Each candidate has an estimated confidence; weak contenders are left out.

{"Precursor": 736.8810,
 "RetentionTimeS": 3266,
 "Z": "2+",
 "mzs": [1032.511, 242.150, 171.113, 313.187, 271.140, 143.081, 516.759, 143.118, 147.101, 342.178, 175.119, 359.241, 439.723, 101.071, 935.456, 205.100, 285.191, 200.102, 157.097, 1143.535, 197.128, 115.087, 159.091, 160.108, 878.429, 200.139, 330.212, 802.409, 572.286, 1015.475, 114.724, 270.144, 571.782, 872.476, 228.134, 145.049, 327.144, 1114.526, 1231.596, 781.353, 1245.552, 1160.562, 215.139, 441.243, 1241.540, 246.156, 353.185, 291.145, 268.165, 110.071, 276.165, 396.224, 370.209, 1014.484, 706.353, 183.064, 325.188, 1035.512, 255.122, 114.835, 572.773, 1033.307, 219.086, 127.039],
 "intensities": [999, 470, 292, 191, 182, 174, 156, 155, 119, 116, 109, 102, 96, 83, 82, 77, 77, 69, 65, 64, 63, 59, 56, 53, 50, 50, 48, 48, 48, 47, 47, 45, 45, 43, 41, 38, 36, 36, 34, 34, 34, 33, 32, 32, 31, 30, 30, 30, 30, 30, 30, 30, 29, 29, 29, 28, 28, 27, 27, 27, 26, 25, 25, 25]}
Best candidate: AVAAQPGPGSYDLAR (firm, 99%)
Monoisotopic mass: 1471.7419 Da; Precursor mass error: +3.7 ppm; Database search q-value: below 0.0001; From protein: Uncharacterized protein (CHLRE_09g415650v5, A0A2K3DFZ1); Position in protein: 23-37; Organism: Chlamydomonas reinhardtii
Ion assignments:
101.071 → imm Q
115.087 → int(AA-CO)
143.081 → int(AA)
143.118 → a2+
171.113 → b2+
175.119 → y1+
200.102 → int(AQ)
242.150 → b3+
246.156 → y2+
271.140 → int(AAQ)
285.191 → a4+
313.187 → b4+
359.241 → y3+
370.209 → int(VAAQ)
439.723 → y8++
441.243 → b5+
516.759 → y10++
571.782 → y11-H2O++
572.286 → y11-H2O++ isotope
706.353 → y6-H2O+
878.429 → y8+
935.456 → y9+
1015.475 → y10-NH3+
1032.511 → y10+
1114.526 → b12+
1143.535 → y11-NH3+
1160.562 → y11+
1231.596 → y12+

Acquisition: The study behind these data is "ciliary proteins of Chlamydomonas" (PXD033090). The sample was taken from Chlamydomonas reinhardtii. Conditions of this sample: strain: 21gr (CC-1690, mt+); genotype: wild type; material: cilia. Protein cleavage by trypsin. Instrument used: Q Exactive HF. Fragmentation used: HCD.